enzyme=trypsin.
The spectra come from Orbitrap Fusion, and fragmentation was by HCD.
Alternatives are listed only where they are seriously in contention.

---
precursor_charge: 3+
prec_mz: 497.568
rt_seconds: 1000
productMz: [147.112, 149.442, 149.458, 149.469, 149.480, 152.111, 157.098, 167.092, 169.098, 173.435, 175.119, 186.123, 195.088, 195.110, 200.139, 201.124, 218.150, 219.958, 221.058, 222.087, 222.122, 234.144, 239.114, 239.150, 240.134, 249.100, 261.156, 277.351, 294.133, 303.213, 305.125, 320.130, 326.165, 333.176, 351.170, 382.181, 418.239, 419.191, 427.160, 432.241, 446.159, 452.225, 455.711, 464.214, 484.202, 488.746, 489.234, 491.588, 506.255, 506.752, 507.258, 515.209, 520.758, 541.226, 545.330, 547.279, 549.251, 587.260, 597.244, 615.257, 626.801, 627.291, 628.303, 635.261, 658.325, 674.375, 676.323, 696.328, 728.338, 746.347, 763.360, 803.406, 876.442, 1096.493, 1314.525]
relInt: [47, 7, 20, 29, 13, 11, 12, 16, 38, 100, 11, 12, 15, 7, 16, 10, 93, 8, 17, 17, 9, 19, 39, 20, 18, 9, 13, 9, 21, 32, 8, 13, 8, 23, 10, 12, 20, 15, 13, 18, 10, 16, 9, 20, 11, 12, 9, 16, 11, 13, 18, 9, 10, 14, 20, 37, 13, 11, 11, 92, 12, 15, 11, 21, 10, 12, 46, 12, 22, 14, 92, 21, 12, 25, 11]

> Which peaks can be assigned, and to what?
{"147.112": "y1", "152.111": "y2(2+)", "239.114": "b2", "303.213": "y2", "320.130": "int. VGM(diox)", "382.181": "y6(2+)", "418.239": "y3", "452.225": "b5", "547.279": "y4", "587.260": "a6", "597.244": "b6-18", "615.257": "b6", "626.801": "y11(2+)", "676.323": "y5", "728.338": "b7", "763.360": "y6", "876.442": "y7", "1096.493": "y9"}

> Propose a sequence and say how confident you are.
- THGVGM(diox)ISEEDRK, 90%

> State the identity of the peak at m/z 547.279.
m/z 547.279 is assigned as y4, that is, the last 4 residues (EDRK), charge 1+.

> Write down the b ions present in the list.
b2, b5, b6 and b7.

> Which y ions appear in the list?
y1, y2, y3, y4, y5, y6, y7, y9 and y11.

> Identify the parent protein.
Methionine aminopeptidase (map1, Q18CI4), residues 109 to 121.